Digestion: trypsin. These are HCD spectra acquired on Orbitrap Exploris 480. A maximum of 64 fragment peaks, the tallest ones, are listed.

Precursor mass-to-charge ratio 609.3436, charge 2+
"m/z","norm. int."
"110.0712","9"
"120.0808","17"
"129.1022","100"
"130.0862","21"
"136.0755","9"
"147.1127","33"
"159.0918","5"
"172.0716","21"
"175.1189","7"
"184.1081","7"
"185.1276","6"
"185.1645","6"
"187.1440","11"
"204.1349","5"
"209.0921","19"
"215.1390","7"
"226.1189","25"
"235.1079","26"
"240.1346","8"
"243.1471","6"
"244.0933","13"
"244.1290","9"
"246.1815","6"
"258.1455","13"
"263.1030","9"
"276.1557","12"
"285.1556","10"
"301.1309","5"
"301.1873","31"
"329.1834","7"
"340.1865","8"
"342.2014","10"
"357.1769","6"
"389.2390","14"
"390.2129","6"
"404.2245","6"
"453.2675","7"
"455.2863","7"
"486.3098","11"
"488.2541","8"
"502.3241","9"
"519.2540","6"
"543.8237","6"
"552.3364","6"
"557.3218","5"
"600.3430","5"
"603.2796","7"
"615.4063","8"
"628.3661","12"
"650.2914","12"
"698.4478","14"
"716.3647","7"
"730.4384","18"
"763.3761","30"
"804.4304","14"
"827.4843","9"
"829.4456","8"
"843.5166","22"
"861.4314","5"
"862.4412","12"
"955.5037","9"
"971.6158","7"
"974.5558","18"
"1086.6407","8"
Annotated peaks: 147.1127 y1 +K; 276.1557 y2 +E; 389.2390 y3 +L; 502.3241 y4 +I; 615.4063 y5 +I; 730.4384 y6 +D; 843.5166 y7 +L; 971.6158 y8 +K; 486.3098 y8 2+; 1086.6407 y9 +D; 543.8237 y9 2+; 488.2541 b4; 603.2796 b5 +D; 716.3647 b6 +I; 829.4456 b7 +I; 129.1022 y1-H2O; 130.0862 y1-NH3; 258.1455 y2-H2O; 600.3430 precursor-H2O 2+; 342.2014 internal LDI; 455.2863 internal LDII
Interpretation: MDKLDIILEK, 99%
Elemental formula: C54H96N12O17S; Theoretical neutral mass: 1216.6737 Da; Intensity explained: 41%; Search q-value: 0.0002; Protein match: Uncharacterized protein (GQ588_05110, A0A857DHF5); Order not shown by the fragments: none